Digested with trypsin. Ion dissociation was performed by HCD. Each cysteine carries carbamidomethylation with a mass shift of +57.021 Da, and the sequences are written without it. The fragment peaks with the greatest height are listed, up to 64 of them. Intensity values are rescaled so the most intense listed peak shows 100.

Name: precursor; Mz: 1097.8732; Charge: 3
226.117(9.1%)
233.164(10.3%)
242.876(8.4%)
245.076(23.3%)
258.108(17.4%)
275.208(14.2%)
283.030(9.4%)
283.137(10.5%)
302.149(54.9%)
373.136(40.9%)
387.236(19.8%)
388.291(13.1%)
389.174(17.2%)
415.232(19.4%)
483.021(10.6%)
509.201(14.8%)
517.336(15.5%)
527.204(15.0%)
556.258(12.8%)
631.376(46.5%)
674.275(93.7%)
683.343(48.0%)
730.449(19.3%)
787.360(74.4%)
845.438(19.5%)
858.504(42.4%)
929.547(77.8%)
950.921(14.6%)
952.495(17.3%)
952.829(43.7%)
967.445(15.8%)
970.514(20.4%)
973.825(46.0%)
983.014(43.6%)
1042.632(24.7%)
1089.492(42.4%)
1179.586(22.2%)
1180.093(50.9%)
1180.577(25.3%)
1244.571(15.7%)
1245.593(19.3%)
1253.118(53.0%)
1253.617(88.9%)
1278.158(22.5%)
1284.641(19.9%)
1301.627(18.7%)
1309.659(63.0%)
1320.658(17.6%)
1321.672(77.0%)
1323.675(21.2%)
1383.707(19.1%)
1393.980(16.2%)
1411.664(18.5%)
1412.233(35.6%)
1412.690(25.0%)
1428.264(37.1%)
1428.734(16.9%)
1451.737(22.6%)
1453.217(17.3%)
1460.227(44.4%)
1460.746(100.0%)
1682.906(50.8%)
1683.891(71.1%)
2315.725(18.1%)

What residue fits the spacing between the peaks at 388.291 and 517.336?
They sit 129.045 apart, and that matches glutamate (E) (residue mass 129.043).

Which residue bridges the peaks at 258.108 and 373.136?
Measured gap 115.028 versus residue mass 115.027: a match to aspartate (D).

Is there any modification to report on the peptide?
Yes. On the peptide: oxidation on M17.

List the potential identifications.
GAEDPGFIFNNEQLAQM[+15.9949]NEQLAQVNELKK
Reliability: 0.99

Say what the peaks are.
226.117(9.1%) [?]
233.164(10.3%) [?]
242.876(8.4%) [?]
245.076(23.3%) [?]
258.108(17.4%) [b3]
275.208(14.2%) [y2]
283.030(9.4%) [?]
283.137(10.5%) [?]
302.149(54.9%) [internal PGF]
373.136(40.9%) [b4]
387.236(19.8%) [?]
388.291(13.1%) [y3]
389.174(17.2%) [?]
415.232(19.4%) [internal PGFI]
483.021(10.6%) [?]
509.201(14.8%) [b6-H2O]
517.336(15.5%) [y4]
527.204(15.0%) [b6]
556.258(12.8%) [?]
631.376(46.5%) [y5]
674.275(93.7%) [b7]
683.343(48.0%) [?]
730.449(19.3%) [y6]
787.360(74.4%) [b8]
845.438(19.5%) [?]
858.504(42.4%) [y7]
929.547(77.8%) [y8]
950.921(14.6%) [?]
952.495(17.3%) [?]
952.829(43.7%) [?]
967.445(15.8%) [?]
970.514(20.4%) [?]
973.825(46.0%) [?]
983.014(43.6%) [?]
1042.632(24.7%) [y9]
1089.492(42.4%) [?]
1179.586(22.2%) [y20^2]
1180.093(50.9%) [y20^2 13C]
1180.577(25.3%) [?]
1244.571(15.7%) [?]
1245.593(19.3%) [?]
1253.118(53.0%) [y21^2]
1253.617(88.9%) [y21^2 13C]
1278.158(22.5%) [?]
1284.641(19.9%) [?]
1301.627(18.7%) [?]
1309.659(63.0%) [y22^2]
1320.658(17.6%) [?]
1321.672(77.0%) [?]
1323.675(21.2%) [?]
1383.707(19.1%) [?]
1393.980(16.2%) [?]
1411.664(18.5%) [?]
1412.233(35.6%) [?]
1412.690(25.0%) [?]
1428.264(37.1%) [?]
1428.734(16.9%) [?]
1451.737(22.6%) [y25-NH3^2]
1453.217(17.3%) [?]
1460.227(44.4%) [y25^2]
1460.746(100.0%) [?]
1682.906(50.8%) [?]
1683.891(71.1%) [?]
2315.725(18.1%) [?]

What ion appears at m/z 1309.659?
m/z 1309.659 = y22^2; the last 22 residues (IFNNEQLAQMNEQLAQVNELKK), charge 2+.

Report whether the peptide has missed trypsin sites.
Cleavage was missed after K28, for a total of 1.